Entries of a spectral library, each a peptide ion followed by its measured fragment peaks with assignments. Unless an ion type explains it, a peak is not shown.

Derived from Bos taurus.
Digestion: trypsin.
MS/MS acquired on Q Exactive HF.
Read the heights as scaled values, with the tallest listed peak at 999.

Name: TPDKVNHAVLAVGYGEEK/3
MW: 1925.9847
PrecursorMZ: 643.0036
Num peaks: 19
136.076 276 immonium Y
147.113 178 y1
171.113 312 a2
258.145 186 y2-H2O
276.157 202 y2
396.707 275 b7++
423.216 206 b8-H2O++
432.223 999 b8++
462.216 186 y4
481.756 668 b9++
538.293 223 b10++
573.818 218 b11++
574.318 249 b11++ M+1
625.283 213 y5
682.304 821 y6
781.368 612 y7
852.405 878 y8
965.495 926 y9
1064.561 407 y10
Estimated probability: 99%

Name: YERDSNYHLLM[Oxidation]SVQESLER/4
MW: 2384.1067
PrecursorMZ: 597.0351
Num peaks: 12
175.118 506 y1
201.123 300 int. SL
504.276 408 y4
533.224 173 b8++
589.762 403 b9++
615.305 184 y5-H2O
633.315 353 y5
646.306 709 b10++
719.823 664 b11++
744.351 391 y6-NH3
754.331 526 b12-H2O++
761.372 999 y6
Estimated probability: 99%

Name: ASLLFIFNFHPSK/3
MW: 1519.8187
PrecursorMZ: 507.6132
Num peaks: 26
110.072 127 immonium H
120.081 661 immonium F
129.103 83 y1-H2O
131.082 131 a2
147.113 88 y1
159.077 166 b2
173.129 118 int. SL-CO
199.181 259 int. LL-CO
201.123 113 int. SL
227.176 128 int. LL
233.165 999 int. LF-CO
234.146 85 y2
254.150 491 b3-H2O
261.159 448 int. LF
272.161 158 b3
331.198 379 y3
399.178 67 int. NFH
438.721 151 y7++
450.240 73 y4-H2O
468.256 78 y4
495.268 78 y8++
546.247 128 int. FNFH
729.369 183 y6
876.435 554 y7
989.523 173 y8
1136.595 72 y9
Estimated probability: 99%

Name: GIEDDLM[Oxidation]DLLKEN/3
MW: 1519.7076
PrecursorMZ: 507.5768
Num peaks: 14
133.061 99 y1
143.118 999 a2
171.114 225 b2
201.124 80 int. DL-CO
229.119 80 int. DL
242.187 125 int. LK
244.093 79 y2-H2O
263.071 51 int. M[Oxidation]D
376.153 76 int. DLM[Oxidation]
390.194 205 y3
503.283 206 y4
530.211 54 b5
731.396 92 y6
878.431 51 y7
Estimated probability: 99%

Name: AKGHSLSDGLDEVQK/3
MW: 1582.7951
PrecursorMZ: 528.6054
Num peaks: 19
110.071 137 immonium H
120.081 248 b3-H2O++
129.102 999 y1-H2O
130.086 217 y1-NH3
147.113 338 y1
257.161 148 b3
258.143 263 y2-NH3
297.673 166 b6++
394.224 208 b4
398.700 215 b8++
427.206 185 b9++
503.281 225 y4
532.259 149 b11-H2O++
605.783 164 b12++
618.311 754 y5
788.414 284 y7
853.424 203 b9
903.438 184 y8
990.476 331 y9
Estimated probability: 99%